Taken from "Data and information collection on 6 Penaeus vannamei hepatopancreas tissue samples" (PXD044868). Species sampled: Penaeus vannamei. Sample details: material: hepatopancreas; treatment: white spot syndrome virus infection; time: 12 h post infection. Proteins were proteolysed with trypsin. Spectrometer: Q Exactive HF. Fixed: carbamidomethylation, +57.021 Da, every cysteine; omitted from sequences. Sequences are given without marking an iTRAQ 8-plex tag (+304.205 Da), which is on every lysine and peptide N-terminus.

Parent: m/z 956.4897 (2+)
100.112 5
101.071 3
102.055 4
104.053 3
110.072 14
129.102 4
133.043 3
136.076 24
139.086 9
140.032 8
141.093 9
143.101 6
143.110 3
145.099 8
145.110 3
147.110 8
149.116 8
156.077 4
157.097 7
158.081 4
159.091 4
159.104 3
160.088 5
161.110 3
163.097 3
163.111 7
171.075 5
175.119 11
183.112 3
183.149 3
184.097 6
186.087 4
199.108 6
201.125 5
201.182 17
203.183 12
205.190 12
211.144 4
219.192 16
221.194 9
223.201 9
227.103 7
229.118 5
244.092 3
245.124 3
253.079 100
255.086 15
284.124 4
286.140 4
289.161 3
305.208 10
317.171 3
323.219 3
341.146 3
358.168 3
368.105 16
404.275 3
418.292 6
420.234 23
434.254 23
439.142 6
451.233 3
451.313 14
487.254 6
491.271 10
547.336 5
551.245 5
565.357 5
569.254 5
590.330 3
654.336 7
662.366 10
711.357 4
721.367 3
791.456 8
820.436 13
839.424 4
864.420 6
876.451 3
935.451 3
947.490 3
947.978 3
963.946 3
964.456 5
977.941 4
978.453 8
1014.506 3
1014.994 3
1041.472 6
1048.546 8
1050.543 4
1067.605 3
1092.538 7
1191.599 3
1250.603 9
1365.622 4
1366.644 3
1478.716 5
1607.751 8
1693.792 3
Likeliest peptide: ELDSDLDVMSAGLSR, firm
Elemental formula: C72[13C]7H134N21[15N]O30S
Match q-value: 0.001
Source protein: Putative synaptosomal-associated protein 29 (C7M84_017096, A0A3R7LWE7)
Position in protein: 222-236
Taxon: Penaeus vannamei
Neutral mass: 1910.965 Da
Order not fixed by the main ion series: S4-D5, S10-S14
Assigned peaks: E immonium (102.055), M immonium (104.053), y1 (175.119), y2-NH3 (245.124), b1 (434.254), b2 (547.336), y6 (590.330), b3 (662.366), y7 (721.367), y8 (820.436), b5 (864.420), y9 (935.451), parent-H2O++ (947.490), parent-NH3++ (947.978), y10 (1048.546), b7 (1092.538), b8 (1191.599), y12 (1250.603), y13 (1365.622), y14 (1478.716)